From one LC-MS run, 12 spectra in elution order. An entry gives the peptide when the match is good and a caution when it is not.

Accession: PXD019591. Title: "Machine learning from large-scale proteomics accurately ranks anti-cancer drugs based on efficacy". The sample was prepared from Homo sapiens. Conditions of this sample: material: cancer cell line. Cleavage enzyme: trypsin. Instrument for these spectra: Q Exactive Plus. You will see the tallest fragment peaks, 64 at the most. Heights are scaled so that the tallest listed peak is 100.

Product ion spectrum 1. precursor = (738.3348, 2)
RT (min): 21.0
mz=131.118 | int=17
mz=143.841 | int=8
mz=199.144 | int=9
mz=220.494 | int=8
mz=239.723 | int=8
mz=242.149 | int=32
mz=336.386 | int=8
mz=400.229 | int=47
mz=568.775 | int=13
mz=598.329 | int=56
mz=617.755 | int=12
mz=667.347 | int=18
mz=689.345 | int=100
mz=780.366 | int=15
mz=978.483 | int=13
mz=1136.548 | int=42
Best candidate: LQSASSHS(ph)PTPQR, 80%
Peak labels:
400.229 → y3
598.329 → y5
617.755 → y11++
242.149 → b2
667.347 → y6-H3PO4
1136.548 → y11-H3PO4
568.775 → y11-H3PO4++
780.366 → b8-H3PO4
978.483 → b10-H3PO4
689.345 → parent-H3PO4++

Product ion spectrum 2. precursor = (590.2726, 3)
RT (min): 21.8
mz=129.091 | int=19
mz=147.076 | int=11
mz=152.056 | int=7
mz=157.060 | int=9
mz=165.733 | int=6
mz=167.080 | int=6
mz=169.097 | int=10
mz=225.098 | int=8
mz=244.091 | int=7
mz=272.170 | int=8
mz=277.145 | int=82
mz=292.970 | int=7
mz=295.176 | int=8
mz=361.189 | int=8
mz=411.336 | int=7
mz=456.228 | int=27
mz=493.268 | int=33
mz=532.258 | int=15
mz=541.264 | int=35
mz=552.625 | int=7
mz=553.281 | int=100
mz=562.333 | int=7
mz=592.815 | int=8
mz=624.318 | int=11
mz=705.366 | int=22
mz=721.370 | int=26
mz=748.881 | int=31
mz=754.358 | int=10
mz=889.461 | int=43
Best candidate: SSSPES(ph)PKPAPAPGSHR, 85%
Formula: C71H114N23O28P
Matched intensity: 71%
Cleavages seen: 6 of 16
From protein: Serine/arginine repetitive matrix protein 2 (SRRM2, Q9UQ35)
Protein positions: 435-451
Organism: Homo sapiens
Order taken from the database: P4-K8, P9-A10, G14-R17
Peak labels:
456.228 → y4
553.281 → y5
277.145 → y5++
624.318 → y6
721.370 → y7
361.189 → y7++
889.461 → y9
754.358 → y14++
705.366 → y14-H3PO4++
748.881 → y15-H3PO4++
157.060 → b2-H2O
244.091 → b3-H2O
147.076 → a2
169.097 → int. PA
225.098 → int. SH
562.333 → int. PKPAPA

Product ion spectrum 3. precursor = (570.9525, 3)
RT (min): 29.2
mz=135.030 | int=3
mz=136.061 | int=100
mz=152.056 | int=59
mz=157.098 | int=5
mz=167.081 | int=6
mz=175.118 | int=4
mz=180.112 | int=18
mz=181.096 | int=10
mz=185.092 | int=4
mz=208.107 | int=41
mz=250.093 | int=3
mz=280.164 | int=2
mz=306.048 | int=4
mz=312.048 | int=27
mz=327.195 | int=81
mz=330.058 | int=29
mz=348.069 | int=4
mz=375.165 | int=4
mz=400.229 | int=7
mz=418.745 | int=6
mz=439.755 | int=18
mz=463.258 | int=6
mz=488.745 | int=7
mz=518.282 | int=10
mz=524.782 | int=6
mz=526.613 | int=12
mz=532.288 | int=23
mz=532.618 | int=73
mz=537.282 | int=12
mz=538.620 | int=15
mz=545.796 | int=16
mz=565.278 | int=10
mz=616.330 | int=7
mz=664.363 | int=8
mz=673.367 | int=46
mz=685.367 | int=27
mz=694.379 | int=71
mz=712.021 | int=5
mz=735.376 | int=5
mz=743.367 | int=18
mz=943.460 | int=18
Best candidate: QPPSLPDRS(ph)PRPQR, 90%
Formula: C69H116N25O24P
Matched intensity: 33%
Cleavages seen: 5 of 13
From protein: Synaptopodin (SYNPO, Q8N3V7)
Protein positions: 517-530
Organism: Homo sapiens
Order taken from the database: Q1-P2, P3-D7, R8-S9, P10-R11, P12-Q13
Peak labels:
175.118 → y1
400.229 → y3
327.195 → y5++
488.745 → y7++
743.367 → y12++
439.755 → y7-H3PO4++
545.796 → y9-H3PO4++
694.379 → y12-H3PO4++
208.107 → b2-H2O
565.278 → parent-NH3+++

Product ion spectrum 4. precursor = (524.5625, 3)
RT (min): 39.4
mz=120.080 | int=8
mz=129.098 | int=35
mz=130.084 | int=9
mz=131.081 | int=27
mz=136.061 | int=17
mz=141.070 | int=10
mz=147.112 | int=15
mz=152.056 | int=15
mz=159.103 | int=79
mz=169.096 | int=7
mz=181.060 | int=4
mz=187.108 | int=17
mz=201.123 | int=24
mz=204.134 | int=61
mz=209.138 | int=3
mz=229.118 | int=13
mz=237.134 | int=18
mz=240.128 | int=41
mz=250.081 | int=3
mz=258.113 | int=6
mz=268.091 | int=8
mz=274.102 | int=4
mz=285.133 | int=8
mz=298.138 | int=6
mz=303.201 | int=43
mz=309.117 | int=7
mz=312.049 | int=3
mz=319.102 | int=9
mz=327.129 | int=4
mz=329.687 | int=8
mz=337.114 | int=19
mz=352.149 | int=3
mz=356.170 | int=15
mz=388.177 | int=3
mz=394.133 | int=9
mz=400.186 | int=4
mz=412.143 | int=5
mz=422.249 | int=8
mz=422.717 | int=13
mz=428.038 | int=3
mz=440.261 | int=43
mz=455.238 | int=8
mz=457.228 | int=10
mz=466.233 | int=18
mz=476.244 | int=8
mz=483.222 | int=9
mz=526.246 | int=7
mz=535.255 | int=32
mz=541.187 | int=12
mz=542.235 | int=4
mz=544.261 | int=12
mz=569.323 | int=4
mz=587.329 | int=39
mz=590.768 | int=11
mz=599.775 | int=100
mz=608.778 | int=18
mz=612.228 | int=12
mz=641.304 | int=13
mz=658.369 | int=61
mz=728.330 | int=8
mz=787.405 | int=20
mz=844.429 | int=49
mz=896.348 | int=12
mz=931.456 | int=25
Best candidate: ASVES(ph)SSGEAFHVGK, 85%; else ASVESS(ph)SGEAFHVGK, 15%
Positional isomers that this scan does not fully resolve.
Formula: C63H99N18O27P
Matched intensity: 53%
Cleavages seen: 9 of 14
From protein: Alpha-2-HS-glycoprotein (AHSG, P12763)
Protein positions: 319-333
Organism: Bos taurus
Order taken from the database: A1-S6
Peak labels, taking the likeliest candidate:
147.112 → y1
204.134 → y2
303.201 → y3
440.261 → y4
587.329 → y5
658.369 → y6
329.687 → y6++
787.405 → y7
844.429 → y8
422.717 → y8++
931.456 → y9
466.233 → y9++
130.084 → y1-NH3
187.108 → y2-NH3
422.249 → y4-H2O
457.228 → y9-H2O++
544.261 → y11-H3PO4++
608.778 → y12-H3PO4++
131.081 → a2
201.123 → int. VE-CO
209.138 → int. HV-CO
229.118 → int. VE
237.134 → int. HV
274.102 → int. SGE
285.133 → int. FH
356.170 → int. AFH
455.238 → int. AFHV
120.080 → imm(F)

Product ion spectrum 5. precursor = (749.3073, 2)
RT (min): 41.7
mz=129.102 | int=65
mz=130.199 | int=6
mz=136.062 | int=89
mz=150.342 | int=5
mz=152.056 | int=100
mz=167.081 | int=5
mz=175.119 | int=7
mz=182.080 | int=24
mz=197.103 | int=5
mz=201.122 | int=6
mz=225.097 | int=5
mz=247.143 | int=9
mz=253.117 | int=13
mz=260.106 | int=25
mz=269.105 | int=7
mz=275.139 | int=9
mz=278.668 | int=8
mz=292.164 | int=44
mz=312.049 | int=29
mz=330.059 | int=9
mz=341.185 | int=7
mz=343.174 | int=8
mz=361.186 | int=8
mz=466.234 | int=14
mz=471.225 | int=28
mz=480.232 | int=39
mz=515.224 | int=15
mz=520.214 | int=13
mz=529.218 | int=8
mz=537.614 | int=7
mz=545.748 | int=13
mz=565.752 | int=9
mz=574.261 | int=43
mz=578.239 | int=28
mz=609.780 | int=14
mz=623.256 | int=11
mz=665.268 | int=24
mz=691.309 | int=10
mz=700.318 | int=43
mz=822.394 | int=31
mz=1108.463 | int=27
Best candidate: KYSSS(ph)SLSHMGAY, 40%; else KYSSSS(ph)LSHMGAY, 30%; else KYS(ph)SSSLSHMGAY, 20%; else KYSS(ph)SSLSHMGAY, 10%
Positional isomers that this scan does not fully resolve.
From protein: Pleckstrin homology-like domain family B member 2 (PHLDB2, Q86SQ0)
Protein positions: 240-252
Organism: Homo sapiens
Peak labels, taking the likeliest candidate:
182.080 → y1
253.117 → y2
578.239 → y5
665.268 → y6
292.164 → b2
529.218 → b9++
623.256 → b11++
1108.463 → y11-H3PO4
275.139 → b2-NH3
361.186 → b3-H2O
822.394 → b8-H3PO4
480.232 → b9-H3PO4++
520.214 → b9-H2O++
545.748 → b10-H3PO4++
574.261 → b11-H3PO4++
609.780 → b12-H3PO4++
700.318 → parent-H3PO4++
197.103 → int. SH-CO
201.122 → int. SL
225.097 → int. SH
260.106 → int. MGA
269.105 → int. HM

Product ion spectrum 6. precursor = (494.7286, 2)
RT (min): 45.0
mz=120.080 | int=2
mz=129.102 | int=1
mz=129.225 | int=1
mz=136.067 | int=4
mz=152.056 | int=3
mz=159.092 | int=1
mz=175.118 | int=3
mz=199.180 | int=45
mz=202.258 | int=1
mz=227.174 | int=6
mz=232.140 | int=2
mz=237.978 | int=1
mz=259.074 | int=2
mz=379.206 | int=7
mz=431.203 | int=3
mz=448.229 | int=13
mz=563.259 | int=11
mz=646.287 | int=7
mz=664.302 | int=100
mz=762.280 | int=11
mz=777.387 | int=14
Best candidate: IITDS(ph)FGR, 98%
Formula: C40H66N11O16P
Matched intensity: 90%
Cleavages seen: 4 of 7
Order taken from the database: T3-S5
Peak labels:
175.118 → y1
232.140 → y2
379.206 → y3
762.280 → y6
227.174 → b2
448.229 → y4-H3PO4
563.259 → y5-H3PO4
664.302 → y6-H3PO4
777.387 → y7-H3PO4
199.180 → a2
120.080 → imm(F)

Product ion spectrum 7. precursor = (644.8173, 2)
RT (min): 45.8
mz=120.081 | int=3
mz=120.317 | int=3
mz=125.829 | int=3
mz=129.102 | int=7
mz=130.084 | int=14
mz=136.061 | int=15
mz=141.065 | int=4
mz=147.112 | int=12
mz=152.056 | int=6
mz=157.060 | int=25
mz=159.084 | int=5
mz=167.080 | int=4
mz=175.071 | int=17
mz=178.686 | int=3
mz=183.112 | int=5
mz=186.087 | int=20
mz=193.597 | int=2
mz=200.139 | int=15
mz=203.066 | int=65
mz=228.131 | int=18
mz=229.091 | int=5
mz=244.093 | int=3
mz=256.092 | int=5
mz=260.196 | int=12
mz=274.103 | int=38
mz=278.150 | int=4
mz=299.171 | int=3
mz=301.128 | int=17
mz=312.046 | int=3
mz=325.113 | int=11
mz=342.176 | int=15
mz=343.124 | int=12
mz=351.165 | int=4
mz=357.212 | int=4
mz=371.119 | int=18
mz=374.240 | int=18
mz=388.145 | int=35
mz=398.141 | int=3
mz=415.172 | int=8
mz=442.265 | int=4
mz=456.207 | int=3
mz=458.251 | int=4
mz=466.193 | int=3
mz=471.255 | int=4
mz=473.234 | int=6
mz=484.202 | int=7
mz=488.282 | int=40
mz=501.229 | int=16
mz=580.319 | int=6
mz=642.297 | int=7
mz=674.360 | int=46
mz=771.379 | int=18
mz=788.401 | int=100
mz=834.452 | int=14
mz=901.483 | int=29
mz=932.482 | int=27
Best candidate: SDANINWNNLK, 99%
Formula: C55H85N17O19
Matched intensity: 72%
Cleavages seen: 9 of 10
From protein: Serotransferrin (TF, Q29443)
Protein positions: 458-468
Organism: Bos taurus
Order taken from the database: S1-D2
Peak labels:
147.112 → y1
260.196 → y2
374.240 → y3
488.282 → y4
674.360 → y5
788.401 → y6
901.483 → y7
203.066 → b2
274.103 → b3
388.145 → b4
501.229 → b5
129.102 → y1-H2O
130.084 → y1-NH3
357.212 → y3-NH3
471.255 → y4-NH3
771.379 → y6-NH3
256.092 → b3-H2O
371.119 → b4-NH3
484.202 → b5-NH3
175.071 → a2
473.234 → a5
186.087 → int. AN
229.091 → int. NN
299.171 → int. ANI
301.128 → int. NW
342.176 → int. NIN
415.172 → int. NWN

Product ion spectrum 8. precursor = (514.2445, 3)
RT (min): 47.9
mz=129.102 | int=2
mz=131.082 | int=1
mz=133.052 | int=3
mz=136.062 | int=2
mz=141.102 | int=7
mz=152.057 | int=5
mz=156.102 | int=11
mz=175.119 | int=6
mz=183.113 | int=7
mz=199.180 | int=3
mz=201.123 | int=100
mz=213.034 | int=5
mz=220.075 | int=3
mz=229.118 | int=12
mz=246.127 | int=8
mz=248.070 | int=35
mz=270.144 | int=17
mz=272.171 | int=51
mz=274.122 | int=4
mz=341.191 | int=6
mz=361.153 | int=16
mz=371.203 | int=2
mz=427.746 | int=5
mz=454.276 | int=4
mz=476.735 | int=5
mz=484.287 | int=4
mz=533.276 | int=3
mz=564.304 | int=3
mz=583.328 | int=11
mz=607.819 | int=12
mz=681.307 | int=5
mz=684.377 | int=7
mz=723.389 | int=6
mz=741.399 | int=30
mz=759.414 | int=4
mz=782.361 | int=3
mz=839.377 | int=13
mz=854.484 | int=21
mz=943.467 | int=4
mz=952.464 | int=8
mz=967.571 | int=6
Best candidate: DISC(cam)ILGTGGKS(ph)PR, 99%
Formula: C60H106N19O24PS
Matched intensity: 82%
Cleavages seen: 8 of 13
From protein: Nuclear pore complex protein Nup107 (NUP107, P57740)
Protein positions: 75-88
Organism: Homo sapiens
Order taken from the database: D1-I2, S3-C4, G9-S12
Peak labels:
175.119 → y1
272.171 → y2
681.307 → y6
782.361 → y7
839.377 → y8
952.464 → y9
476.735 → y9++
533.276 → y10++
229.118 → b2
341.191 → y3-H3PO4
583.328 → y6-H3PO4
684.377 → y7-H3PO4
741.399 → y8-H3PO4
371.203 → y8-H3PO4++
854.484 → y9-H3PO4
427.746 → y9-H3PO4++
967.571 → y10-H3PO4
484.287 → y10-H3PO4++
564.304 → y11-H3PO4++
607.819 → y12-H3PO4++
201.123 → a2
220.075 → int. SC(cam)-CO
246.127 → int. C(cam)I-CO
248.070 → int. SC(cam)
274.122 → int. C(cam)I
361.153 → int. ISC(cam)

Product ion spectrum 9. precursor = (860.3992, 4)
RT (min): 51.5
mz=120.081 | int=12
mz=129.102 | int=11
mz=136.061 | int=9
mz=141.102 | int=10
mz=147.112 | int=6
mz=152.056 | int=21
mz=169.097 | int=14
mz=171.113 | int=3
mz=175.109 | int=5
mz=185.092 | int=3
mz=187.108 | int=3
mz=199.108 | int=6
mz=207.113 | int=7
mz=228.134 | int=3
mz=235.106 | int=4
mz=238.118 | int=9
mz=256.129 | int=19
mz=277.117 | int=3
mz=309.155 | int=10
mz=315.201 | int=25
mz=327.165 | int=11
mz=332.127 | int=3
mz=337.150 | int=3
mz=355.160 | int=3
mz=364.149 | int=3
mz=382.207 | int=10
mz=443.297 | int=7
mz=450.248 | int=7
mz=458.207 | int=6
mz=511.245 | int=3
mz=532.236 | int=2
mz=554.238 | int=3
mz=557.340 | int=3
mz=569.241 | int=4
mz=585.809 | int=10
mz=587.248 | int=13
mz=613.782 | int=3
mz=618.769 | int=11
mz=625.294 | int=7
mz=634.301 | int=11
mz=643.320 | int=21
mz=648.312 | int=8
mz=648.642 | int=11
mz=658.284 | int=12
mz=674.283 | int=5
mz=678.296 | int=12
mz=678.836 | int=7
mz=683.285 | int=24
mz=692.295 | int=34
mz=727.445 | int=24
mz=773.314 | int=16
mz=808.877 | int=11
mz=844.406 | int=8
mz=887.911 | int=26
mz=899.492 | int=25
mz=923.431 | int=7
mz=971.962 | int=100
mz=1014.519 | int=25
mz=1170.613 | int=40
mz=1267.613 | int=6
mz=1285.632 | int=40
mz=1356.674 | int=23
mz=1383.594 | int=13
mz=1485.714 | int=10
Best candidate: TPS(ph)SPSKSPASFEIPASAMEAN(deam)GVDGDGLNKPAK, 90%
Formula: C143H229N38O56PS
Matched intensity: 84%
Cleavages seen: 19 of 33
From protein: Transforming acidic coiled-coil-containing protein 2 (TACC2, O95359)
Protein positions: 2387-2420
Organism: Homo sapiens
Order taken from the database: T1-P2, S3-S11, F12-E13, G23-V24, G26-D27, G28-L29, P32-A33
Peak labels:
147.112 → y1
315.201 → y3
443.297 → y4
557.340 → y5
727.445 → y7
899.492 → y9
450.248 → y9++
1014.519 → y10
1170.613 → y12
585.809 → y12++
1285.632 → y13
643.320 → y13++
1356.674 → y14
678.836 → y14++
1485.714 → y15
808.877 → y16++
844.406 → y17++
887.911 → y18++
923.431 → y19++
971.962 → y20++
648.312 → y20+++
199.108 → b2
554.238 → b11++
1383.594 → b13
692.295 → b13++
129.102 → y1-H2O
1267.613 → y13-H2O
355.160 → b4-H3PO4
618.769 → b12-H2O++
683.285 → b13-H2O++
171.113 → a2
141.102 → int. PA-CO
169.097 → int. PA
185.092 → int. SP
207.113 → int. SF-CO
228.134 → int. LN
235.106 → int. SF
238.118 → int. SPA-H2O
256.129 → int. SPA
277.117 → int. FE
327.165 → int. PASA
332.127 → int. AME
364.149 → int. SFE
458.207 → int. PASAM
532.236 → int. PASFE
587.248 → int. PASAME
120.081 → imm(F)
648.642 → y20+++ isotope

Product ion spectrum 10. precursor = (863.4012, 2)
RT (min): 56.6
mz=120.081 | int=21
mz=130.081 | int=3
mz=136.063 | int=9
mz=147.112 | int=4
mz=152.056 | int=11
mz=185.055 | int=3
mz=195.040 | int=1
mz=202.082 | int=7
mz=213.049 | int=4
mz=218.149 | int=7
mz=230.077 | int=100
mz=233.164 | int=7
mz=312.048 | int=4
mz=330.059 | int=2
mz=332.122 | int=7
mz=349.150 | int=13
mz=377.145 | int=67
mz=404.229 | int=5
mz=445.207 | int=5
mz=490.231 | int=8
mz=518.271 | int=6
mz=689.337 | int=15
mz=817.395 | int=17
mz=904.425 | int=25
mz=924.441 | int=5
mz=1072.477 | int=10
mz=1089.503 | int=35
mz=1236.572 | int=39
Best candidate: DNFIFGQSGAGNNWAK, 99%
Formula: C77H108N22O24
Matched intensity: 87%
Cleavages seen: 11 of 15
From protein: Tubulin beta-3 chain (TUBB3, Q13509)
Protein positions: 88-103
Organism: Homo sapiens
Order taken from the database: D1-N2, G6-Q7, G9-A10, G11-N12
Peak labels:
147.112 → y1
218.149 → y2
404.229 → y3
518.271 → y4
689.337 → y6
817.395 → y8
904.425 → y9
1089.503 → y11
1236.572 → y12
230.077 → b2
377.145 → b3
490.231 → b4
1072.477 → y11-NH3
213.049 → b2-NH3
202.082 → a2
349.150 → a3
120.081 → imm(F)

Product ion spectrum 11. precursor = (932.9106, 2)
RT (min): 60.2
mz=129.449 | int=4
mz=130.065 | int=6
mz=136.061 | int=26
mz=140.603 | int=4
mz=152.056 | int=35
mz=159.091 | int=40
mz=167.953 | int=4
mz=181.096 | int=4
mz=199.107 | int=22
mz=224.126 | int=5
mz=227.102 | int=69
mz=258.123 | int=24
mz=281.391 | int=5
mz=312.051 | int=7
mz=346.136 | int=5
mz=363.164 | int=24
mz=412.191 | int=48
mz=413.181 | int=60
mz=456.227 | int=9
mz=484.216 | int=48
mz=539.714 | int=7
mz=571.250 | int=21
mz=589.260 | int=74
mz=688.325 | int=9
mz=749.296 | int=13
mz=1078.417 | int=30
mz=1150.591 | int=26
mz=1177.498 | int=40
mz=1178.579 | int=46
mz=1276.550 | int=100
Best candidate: DRAS(ph)PAAAEEVVPEWAS, 90%
Formula: C77H118N21O31P
Matched intensity: 83%
Cleavages seen: 5 of 16
From protein: Synaptopodin (SYNPO, Q8N3V7)
Protein positions: 682-698
Organism: Homo sapiens
Order taken from the database: D1-A7, A8-E10, P13-E14, W15-S17
Peak labels:
363.164 → y3
589.260 → y5
688.325 → y6
749.296 → b7
1078.417 → b10
539.714 → b10++
1177.498 → b11
1276.550 → b12
571.250 → y5-H2O
412.191 → b4-H3PO4
1178.579 → b12-H3PO4
199.107 → int. PE-CO
227.102 → int. PE
258.123 → int. WA
413.181 → int. PEW
484.216 → int. PEWA
159.091 → imm(W)

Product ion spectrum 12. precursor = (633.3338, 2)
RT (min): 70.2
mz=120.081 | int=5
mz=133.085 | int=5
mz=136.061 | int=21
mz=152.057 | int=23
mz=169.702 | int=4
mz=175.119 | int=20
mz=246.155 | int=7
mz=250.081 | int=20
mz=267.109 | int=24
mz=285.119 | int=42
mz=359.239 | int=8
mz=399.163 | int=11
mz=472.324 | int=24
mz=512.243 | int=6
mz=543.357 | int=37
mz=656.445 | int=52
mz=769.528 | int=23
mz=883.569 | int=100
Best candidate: SS(ph)QNLLALLAR, 60%; else S(ph)SQNLLALLAR, 35%
Positional isomers that this scan does not fully resolve.
From protein: Serine/threonine-protein kinase ULK1 (ULK1, O75385)
Protein positions: 638-648
Organism: Homo sapiens
Peak labels, taking the likeliest candidate:
175.119 → y1
246.155 → y2
359.239 → y3
472.324 → y4
543.357 → y5
656.445 → y6
769.528 → y7
883.569 → y8
285.119 → b3-H3PO4
399.163 → b4-H3PO4
512.243 → b5-H3PO4